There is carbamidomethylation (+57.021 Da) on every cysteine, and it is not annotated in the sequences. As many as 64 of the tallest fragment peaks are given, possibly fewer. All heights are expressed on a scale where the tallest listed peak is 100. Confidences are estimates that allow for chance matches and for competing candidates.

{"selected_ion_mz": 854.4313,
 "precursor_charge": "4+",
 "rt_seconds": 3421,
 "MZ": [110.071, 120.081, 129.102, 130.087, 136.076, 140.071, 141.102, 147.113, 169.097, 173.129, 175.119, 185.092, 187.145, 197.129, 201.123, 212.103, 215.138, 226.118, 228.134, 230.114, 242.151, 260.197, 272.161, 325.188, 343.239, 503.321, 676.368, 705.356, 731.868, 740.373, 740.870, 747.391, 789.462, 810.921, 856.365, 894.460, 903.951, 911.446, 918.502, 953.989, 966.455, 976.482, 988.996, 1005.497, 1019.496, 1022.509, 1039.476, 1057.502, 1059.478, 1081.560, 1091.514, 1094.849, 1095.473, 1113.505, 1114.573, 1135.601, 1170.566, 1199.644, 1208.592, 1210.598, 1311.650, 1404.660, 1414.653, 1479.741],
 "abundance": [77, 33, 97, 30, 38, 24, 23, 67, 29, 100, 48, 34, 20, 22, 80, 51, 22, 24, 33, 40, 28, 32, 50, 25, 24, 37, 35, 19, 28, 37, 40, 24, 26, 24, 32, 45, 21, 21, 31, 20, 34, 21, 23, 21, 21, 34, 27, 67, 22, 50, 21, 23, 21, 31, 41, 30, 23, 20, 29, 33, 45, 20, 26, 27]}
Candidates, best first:
1) QTIGNSCGTVGLIHAVAN[+0.9840]NQDKLQFEDGSVLK (moderate)
2) QTIGNSCGTVGLIHAVANN[+0.9840]QDKLQFEDGSVLK (very low)
Same sequence; the site is what is uncertain.
Protein match: Ubiquitin carboxyl-terminal hydrolase (UCHL1, A0A5F9CHL4); Organism: Oryctolagus cuniculus; Neutral mass: 3413.696 Da
Interpreted peaks for the leading candidate: 129.102 = y1-H2O | 110.071 = immonium H | 147.113 = y1 | 212.103 = b2-H2O | 272.161 = internal TIG | 894.460 = y8 | 230.114 = b2 | 503.321 = y5 | 1022.509 = y9 | 120.081 = immonium F | 260.197 = y2 | 130.087 = y1-NH3 | 1135.601 = y10 | 242.151 = internal AVA | 325.188 = b3-H2O | 747.391 = y7 | 810.921 = y14^2 | 988.996 = y18^2 | 1170.566 = b12-H2O | 215.138 = y4-NH3^2 | 1019.496 = b29^3 | 903.951 = y16^2 | 1005.497 = y9-NH3 | 705.356 = y19^3

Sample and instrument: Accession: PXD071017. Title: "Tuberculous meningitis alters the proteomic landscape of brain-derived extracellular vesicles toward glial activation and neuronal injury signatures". The specimen is from Oryctolagus cuniculus. The protease used was trypsin. The mass spectrometer was Orbitrap Exploris 240.